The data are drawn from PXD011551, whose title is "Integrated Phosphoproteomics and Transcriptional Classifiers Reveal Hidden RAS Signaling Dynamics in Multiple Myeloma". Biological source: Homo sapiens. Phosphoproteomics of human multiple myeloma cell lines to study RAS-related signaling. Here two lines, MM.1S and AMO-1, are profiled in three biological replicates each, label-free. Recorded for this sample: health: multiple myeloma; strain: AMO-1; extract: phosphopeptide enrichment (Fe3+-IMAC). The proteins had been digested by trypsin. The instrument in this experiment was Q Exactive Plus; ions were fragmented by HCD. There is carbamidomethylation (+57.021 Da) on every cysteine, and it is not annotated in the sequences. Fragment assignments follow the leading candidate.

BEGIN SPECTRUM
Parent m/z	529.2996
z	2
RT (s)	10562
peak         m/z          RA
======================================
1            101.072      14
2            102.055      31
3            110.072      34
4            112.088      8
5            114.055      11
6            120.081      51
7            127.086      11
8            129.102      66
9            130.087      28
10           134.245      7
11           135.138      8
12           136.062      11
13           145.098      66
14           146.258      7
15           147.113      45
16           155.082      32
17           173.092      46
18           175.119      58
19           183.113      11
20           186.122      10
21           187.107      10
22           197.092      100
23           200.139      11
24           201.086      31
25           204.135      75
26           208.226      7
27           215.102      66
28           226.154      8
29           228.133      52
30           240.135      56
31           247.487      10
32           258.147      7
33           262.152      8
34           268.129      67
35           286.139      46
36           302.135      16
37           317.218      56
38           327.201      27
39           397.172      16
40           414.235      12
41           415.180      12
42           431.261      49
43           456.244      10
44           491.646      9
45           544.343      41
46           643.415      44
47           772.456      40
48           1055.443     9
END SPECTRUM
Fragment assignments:
Imm-E	102.055
b1	114.055
y1-H2O	129.102
y1-NH3	130.087
int(TA-CO)	145.098
y1	147.113
int(TA-H2O)	155.082
int(TA)	173.092
y2-H2O	186.122
a2	187.107
b2-H2O	197.092
int(LN-CO)	200.139
int(AE)	201.086
y2	204.135
b2	215.102
int(LN)	228.133
a3	258.147
b3-H2O	268.129
b3	286.139
int(TAE)	302.135
y3	317.218
int(VLN)	327.201
b4-H2O	397.172
y4-NH3	414.235
b4	415.180
y4	431.261
int(EVLN)	456.244
y5	544.343
y6	643.415
y7	772.456
Rank 1: [+42.0106]-ATAEVLNIGK [near certain, 99%]
Modifications: acetylation on the N-terminus; Monoisotopic mass: 1056.5815 Da; Explained intensity: 77%; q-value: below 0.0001; Source protein: Bifunctional phosphoribosylaminoimidazole carboxylase/phosphoribosylaminoimidazole succinocarboxamide synthetase (PAICS, P22234); Position in protein: 2-11; Species: Homo sapiens; Residues the ladder does not order: none